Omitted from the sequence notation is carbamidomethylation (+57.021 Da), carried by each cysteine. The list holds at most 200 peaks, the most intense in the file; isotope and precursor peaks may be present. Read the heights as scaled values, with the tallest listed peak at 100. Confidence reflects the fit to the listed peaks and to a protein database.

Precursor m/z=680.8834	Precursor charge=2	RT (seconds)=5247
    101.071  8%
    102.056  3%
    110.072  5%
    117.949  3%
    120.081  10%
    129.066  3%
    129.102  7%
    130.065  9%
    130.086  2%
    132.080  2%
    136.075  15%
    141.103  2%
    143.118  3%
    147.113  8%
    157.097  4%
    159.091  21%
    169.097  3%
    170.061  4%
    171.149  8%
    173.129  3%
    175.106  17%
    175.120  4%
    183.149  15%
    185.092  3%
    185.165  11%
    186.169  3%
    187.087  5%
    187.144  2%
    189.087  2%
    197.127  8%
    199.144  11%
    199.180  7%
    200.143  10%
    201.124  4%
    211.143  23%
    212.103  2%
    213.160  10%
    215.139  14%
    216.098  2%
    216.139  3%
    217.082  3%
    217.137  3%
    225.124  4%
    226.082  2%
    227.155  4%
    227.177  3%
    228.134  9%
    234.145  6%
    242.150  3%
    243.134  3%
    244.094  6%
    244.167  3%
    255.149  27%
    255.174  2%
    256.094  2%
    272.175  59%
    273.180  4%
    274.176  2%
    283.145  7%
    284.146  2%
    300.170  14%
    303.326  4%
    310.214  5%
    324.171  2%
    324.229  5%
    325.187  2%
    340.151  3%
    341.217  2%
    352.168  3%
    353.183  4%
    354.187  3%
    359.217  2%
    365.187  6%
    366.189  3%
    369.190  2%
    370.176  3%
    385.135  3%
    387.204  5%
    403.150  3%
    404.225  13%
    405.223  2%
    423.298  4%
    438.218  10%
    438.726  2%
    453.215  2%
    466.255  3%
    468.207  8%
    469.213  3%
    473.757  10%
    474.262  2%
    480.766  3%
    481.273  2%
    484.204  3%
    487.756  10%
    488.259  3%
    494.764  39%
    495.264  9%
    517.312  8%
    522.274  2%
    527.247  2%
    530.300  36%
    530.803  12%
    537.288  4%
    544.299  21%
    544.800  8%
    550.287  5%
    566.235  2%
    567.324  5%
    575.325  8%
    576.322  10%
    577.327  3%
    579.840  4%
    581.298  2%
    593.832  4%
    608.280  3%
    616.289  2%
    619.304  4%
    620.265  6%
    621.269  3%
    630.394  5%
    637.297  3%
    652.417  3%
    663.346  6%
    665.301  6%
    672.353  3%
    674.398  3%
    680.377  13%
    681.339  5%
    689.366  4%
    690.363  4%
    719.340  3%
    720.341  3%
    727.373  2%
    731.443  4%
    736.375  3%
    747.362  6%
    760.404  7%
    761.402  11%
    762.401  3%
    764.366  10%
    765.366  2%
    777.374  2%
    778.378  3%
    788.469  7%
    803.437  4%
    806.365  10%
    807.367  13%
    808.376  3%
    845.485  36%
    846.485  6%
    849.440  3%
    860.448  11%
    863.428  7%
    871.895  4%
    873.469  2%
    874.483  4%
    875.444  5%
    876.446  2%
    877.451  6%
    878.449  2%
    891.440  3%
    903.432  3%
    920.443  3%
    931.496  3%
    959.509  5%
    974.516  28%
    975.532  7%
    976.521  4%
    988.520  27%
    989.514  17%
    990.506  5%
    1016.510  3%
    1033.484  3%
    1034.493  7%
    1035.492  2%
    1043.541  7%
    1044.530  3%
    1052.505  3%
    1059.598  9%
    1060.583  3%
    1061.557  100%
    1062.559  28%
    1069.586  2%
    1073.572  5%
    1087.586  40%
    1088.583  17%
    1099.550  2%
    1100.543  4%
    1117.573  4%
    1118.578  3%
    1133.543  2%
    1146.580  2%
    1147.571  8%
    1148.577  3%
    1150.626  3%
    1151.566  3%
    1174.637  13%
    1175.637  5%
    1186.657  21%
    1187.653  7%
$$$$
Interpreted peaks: imm. E at 102.056, imm. H at 110.072, y2-H2O at 157.097, y2 at 175.106, a2 at 183.149, b2 at 211.143, internal-AGV at 228.134, y3 at 274.176, internal-PLV at 310.214, b3 at 324.229, b4 at 423.298, b10^2 at 466.255, b11^2 at 494.764, b11^2+i at 495.264, b12^2 at 544.299, b12^2+i at 544.800, b13^2 at 593.832, b7 at 674.398, b8 at 803.437, b9 at 860.448, y10-H2O at 863.428, y11-H2O at 920.443, b10 at 931.496, b11 at 988.520, b11+i at 989.514, a12 at 1059.598, b12-H2O at 1069.586, b12 at 1087.586, b12+i at 1088.583, y13 at 1150.626, b13 at 1186.657, b13+i at 1187.653
Proposed sequence: LPLVGGHEGAGVVVG [very strong]
Modifications: none; Elemental formula: C61H101N17O18; Precursor mass error: +0.9 ppm; Explained intensity: 24%; Backbone bonds with an ion: 10 of 14; Peptide ends: one end was not made by the enzyme; Order taken from the database: L1-P2, G5-H7, V14-G15

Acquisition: Digestion was done with trypsin. The fragmentation method was HCD.